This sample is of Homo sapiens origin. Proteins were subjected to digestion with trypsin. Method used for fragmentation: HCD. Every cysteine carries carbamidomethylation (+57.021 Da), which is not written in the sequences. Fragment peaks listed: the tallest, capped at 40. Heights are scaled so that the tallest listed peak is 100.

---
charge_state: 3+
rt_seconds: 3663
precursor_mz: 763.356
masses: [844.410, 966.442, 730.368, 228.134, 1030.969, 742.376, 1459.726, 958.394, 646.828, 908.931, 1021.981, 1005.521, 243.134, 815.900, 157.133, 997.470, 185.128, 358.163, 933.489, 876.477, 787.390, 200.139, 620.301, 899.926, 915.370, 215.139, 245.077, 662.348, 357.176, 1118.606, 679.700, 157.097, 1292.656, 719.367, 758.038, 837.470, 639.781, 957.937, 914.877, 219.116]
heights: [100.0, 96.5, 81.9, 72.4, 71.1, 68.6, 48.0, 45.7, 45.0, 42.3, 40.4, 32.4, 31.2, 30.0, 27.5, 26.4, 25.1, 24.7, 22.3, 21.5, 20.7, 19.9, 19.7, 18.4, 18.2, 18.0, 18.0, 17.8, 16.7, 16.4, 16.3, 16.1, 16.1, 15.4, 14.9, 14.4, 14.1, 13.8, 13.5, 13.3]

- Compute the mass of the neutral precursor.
  The m/z less the proton mass (1.00728), all multiplied by 3, is 2287.046 Da.

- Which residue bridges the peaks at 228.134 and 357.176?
  The interval measures 129.042 and matches glutamate (E), residue mass 129.043.

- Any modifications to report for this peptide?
  Yes. What should be reported: carbamylation on the N-terminus.

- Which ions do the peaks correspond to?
  662.348 is y6 | 876.477 is y8 | 1005.521 is y9 | 1118.606 is y10 | 1459.726 is y13 | 730.368 is y13++ | 787.390 is y14++ | 815.900 is y15++ | 844.410 is y16++ | 908.931 is y17++ | 966.442 is y18++ | 1030.969 is y19++ | 228.134 is b2 | 357.176 is b3 | 899.926 is y17-H2O++ | 957.937 is y18-NH3++ | 200.139 is a2 | 215.139 is int IT | 243.134 is int IE | 245.077 is int ED | 358.163 is int IED

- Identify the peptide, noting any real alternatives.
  {"[Carbamyl]-AIEDEGGNPDEIEITSEGNKK": "confident, 99%"}

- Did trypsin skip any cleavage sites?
  The peptide has 1, after K20.

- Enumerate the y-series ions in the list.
  y6, y8, y9, y10, y13, y14, y15, y16, y17, y18 and y19.

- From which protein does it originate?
  Scaffold attachment factor B1 (SAFB, Q15424), residues 64 to 84.